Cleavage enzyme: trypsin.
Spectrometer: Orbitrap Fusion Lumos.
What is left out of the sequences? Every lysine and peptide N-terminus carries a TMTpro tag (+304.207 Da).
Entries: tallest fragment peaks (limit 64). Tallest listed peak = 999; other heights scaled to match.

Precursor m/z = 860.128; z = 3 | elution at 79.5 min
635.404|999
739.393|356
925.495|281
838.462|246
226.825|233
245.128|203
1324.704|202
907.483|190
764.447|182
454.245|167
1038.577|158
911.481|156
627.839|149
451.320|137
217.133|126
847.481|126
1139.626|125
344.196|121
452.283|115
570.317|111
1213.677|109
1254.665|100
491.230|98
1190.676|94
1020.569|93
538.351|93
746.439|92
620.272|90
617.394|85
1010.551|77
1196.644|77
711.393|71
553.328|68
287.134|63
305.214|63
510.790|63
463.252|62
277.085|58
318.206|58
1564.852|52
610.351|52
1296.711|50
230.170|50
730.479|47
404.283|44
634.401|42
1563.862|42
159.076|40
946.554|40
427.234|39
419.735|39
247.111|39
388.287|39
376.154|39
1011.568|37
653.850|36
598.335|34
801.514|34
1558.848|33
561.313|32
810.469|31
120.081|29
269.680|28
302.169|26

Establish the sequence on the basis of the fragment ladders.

Precursor (3+) at m/z 860.128: neutral mass 2577.362 Da.

Series: y; read from: C-terminus; start: water plus a proton (19.018):
y1 451.320: +432.302 = K(+304.21)
y2 538.351: +87.031 = S
y3 635.404: +97.053 = P
y4 764.447: +129.043 = E
y5 911.481: +147.034 = M(+15.99)
y6 1010.551: +99.070 = V
y8 1254.665: +244.114 = a gap, perhaps F + P, or L/I + M
Final y -> MH+: 1323.70 = an open gap

We read the b series from the N-terminus, starting from a proton (1.007):
b1 452.283: +451.276 = F with the terminal +304.21
b2 553.328: +101.045 = T
b3 610.351: +57.023 = G
b4 739.393: +129.042 = E
b5 838.462: +99.069 = V
b6 925.495: +87.033 = S
b7 1038.577: +113.082 = L/I
b8 1139.626: +101.049 = T
b9 1196.644: +57.018 = G
b10 1324.704: +128.060 = Q

Partial sequence: FTGEVSLTGQ[gap 244.114]VM(+15.99)EPSK. Leu and Ile weigh the same, so both are written L.

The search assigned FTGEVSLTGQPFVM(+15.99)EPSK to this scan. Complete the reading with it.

PF weighs 244.121, for the gap of 244.114.
The whole peptide comes to 2577.365 Da, against 2577.362 measured.

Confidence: secure, 99%
Labelled peaks: y3 (635.40); b4 (739.39); b6 (925.50); b5 (838.46); int PF (245.13); b10 (1324.70); b6-H2O (907.48); y4 (764.45); b7 (1038.58); y5 (911.48); y8(2+) (627.84); y1 (451.32); int PF-CO (217.13); y5-CH4SO (847.48); b8 (1139.63); int PFV (344.20); b1 (452.28); y8 (1254.67); int PFVM(+15.99) (491.23); y8-CH4SO (1190.68); b7-H2O (1020.57); y2 (538.35); y4-H2O (746.44); int PFVM(+15.99)E (620.27); y3-H2O (617.39); y6 (1010.55); b9 (1196.64); a4 (711.39); b2 (553.33); int TGQ (287.13); tag ion (305.21); int M(+15.99)E (277.09); y3(2+) (318.21); b3 (610.35); a10 (1296.71); int TG (159.08); y6-CH4SO (946.55); int VM(+15.99) (247.11); int VM(+15.99)E (376.15); a5 (810.47); F immonium (120.08); y2(2+) (269.68); int SLT (302.17)